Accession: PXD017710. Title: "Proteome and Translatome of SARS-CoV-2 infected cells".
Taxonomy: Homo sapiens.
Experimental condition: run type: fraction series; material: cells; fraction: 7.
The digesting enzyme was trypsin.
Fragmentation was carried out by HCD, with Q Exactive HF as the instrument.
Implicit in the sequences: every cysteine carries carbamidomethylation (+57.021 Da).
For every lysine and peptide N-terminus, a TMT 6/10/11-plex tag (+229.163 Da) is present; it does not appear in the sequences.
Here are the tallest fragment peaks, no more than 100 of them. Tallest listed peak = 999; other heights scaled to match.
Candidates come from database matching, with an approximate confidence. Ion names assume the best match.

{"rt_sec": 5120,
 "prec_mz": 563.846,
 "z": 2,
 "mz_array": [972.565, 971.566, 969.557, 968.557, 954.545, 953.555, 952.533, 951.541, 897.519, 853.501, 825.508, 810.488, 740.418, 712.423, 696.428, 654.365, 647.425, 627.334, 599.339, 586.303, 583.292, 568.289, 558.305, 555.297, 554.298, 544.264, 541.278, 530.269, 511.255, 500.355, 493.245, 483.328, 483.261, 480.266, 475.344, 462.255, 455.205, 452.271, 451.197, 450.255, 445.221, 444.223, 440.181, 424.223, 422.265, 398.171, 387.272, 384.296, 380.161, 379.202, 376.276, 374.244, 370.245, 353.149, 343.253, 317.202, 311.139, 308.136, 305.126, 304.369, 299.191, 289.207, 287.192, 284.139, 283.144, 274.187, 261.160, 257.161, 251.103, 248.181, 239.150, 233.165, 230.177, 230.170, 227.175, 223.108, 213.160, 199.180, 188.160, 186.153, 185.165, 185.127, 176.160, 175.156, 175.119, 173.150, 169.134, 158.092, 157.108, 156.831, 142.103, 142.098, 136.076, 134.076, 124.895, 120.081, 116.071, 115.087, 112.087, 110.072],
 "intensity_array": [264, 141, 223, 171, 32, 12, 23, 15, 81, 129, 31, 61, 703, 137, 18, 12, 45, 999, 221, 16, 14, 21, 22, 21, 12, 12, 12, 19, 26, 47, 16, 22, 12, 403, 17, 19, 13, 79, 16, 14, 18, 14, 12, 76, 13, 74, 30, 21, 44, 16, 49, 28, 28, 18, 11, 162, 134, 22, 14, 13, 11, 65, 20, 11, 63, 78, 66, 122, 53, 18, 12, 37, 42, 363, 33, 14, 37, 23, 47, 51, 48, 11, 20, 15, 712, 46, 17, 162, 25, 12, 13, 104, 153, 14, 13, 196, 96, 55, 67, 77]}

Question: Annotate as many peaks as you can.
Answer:
y1: 175.119
y2: 274.187
y3: 387.272
y4: 500.355
y5: 647.425
y6: 810.488
b1: 317.202
b2: 480.266
b3: 627.334
b4: 740.418
b5: 853.501
y1-18: 157.108
y1-17: 158.092
y2-17: 257.161
y3-17: 370.245
y4-17: 483.328
b2-18: 462.255
a1: 289.207
a2: 452.271
a3: 599.339
a4: 712.423
a5: 825.508
int. IV-28: 185.165
int. LI-28: 199.180
int. IV: 213.160
int. LI: 227.175
int. FL-28: 233.165
int. FL: 261.160
int. YF-28: 283.144
int. YF: 311.139
int. FLI: 374.244
int. YFL: 424.223
imm. R-17: 112.087
imm. F: 120.081
imm. Y: 136.076
whole tag: 230.170

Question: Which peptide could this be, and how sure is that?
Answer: SYFLIVR
Match confidence: firm
Alternative assignments: none

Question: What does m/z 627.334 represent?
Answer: m/z 627.334 is b3: the first 3 residues (SYF), charge 1+.

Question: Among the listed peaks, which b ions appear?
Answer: b1, b2, b3, b4 and b5.

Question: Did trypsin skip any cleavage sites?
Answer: The peptide contains none.